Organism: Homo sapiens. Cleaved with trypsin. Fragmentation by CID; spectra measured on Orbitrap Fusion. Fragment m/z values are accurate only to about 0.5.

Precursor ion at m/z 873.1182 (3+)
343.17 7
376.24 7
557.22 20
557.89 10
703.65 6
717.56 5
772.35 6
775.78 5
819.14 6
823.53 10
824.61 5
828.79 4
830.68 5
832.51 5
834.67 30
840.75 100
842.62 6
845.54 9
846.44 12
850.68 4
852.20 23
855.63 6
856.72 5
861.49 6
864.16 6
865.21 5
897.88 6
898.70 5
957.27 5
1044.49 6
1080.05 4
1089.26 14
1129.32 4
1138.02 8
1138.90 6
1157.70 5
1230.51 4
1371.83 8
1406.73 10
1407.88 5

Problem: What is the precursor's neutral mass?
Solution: M = (m/z − 1.00728) × 3 = 2616.333 Da.

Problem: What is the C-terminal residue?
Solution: That is lysine (K).

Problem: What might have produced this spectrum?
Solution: [TMT6plex]-IPC[Carbamidomethyl]K[TMT6plex]SS[Phospho]PELEDTATSSK[TMT6plex] (confidence 0.90); alternatively [TMT6plex]-IPC[Carbamidomethyl]K[TMT6plex]S[Phospho]SPELEDTATSSK[TMT6plex] (confidence 0.05)
Same sequence; the site is what is uncertain.

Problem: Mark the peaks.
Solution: precursor-H3PO4+++ (840.75) | b6-H3PO4++ (557.22) | y16-H3PO4++ or y15++ (1089.26) | y6 (823.53) | y11 (1406.73) | y16++ (1138.02) | b1 (343.17) | y1 (376.24) | b11++ (897.88) | b5 (1044.49) | y11 isotope (1407.88) | y6 isotope (824.61) | b9++ (775.78)

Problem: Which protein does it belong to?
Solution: Proliferation marker protein Ki-67 (MKI67, P46013), residues 2823 to 2839.

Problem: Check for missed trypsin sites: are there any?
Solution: 1 in total, after K4.

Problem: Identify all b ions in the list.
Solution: b1, b5, b9 and b11.

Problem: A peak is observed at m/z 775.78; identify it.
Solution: The ion at m/z 775.78 is b9++, corresponding to the first 9 residues (IPCKSSPEL), charge 2+.